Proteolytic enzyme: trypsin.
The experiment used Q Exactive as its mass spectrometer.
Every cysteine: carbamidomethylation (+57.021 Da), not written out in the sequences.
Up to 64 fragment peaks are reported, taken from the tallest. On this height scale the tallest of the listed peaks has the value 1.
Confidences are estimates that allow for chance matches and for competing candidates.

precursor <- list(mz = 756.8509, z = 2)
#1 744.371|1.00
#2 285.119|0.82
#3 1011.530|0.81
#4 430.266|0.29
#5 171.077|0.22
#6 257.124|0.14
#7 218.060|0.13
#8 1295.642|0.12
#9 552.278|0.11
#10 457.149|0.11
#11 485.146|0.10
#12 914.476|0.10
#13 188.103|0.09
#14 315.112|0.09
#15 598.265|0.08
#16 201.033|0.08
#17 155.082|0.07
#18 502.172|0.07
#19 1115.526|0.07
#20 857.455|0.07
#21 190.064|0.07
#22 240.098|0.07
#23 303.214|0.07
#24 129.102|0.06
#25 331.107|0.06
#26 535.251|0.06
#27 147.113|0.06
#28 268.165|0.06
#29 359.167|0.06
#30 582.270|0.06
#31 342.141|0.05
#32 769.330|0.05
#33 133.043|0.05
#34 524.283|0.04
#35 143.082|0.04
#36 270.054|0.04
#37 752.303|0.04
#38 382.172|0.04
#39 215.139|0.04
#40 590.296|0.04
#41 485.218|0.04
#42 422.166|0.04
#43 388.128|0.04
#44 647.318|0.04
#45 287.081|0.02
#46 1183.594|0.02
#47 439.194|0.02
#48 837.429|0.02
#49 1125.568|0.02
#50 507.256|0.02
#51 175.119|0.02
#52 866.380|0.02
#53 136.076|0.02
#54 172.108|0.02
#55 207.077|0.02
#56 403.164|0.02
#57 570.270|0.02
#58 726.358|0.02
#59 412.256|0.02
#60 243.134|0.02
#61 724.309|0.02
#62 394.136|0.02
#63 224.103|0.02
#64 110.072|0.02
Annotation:
147.11,y1+ +K
430.27,y4+ +P[+15.9949]GL
590.30,y5+ +C
647.32,y6+ +G
744.37,y7+ +P
857.46,y8+ +L
914.48,y9+ +G
1011.53,y10+ +P
1125.57,y11+ +N
1295.64,y13+ +P[+15.9949]G
218.06,b2+ +GC
331.11,b3+ +P[+15.9949]
388.13,b4+ +G
502.17,b5+ +N
769.33,b8+ +PGL
866.38,b9+ +P
129.10,y1-H2O+
412.26,y4-H2O+
485.15,b5-NH3+
752.30,b8-NH3+
190.06,a2+
143.08,int(P[+15.9949]G-CO)
155.08,int(PG)
171.08,int(P[+15.9949]G)
268.17,int(PGL)
285.12,int(P[+15.9949]GN)
315.11,int(PGC)
382.17,int(P[+15.9949]GNP)
439.19,int(P[+15.9949]GNPG)
552.28,int(P[+15.9949]GNPGL)
582.27,int(PGLPGC)
598.27,int(PGCP[+15.9949]GL)
133.04,C(cam) immonium
Rank 1: GCP[+15.9949]GNPGLPGCP[+15.9949]GLK (75%) / anything else (25%)
Measured neutral mass: 1511.687 Da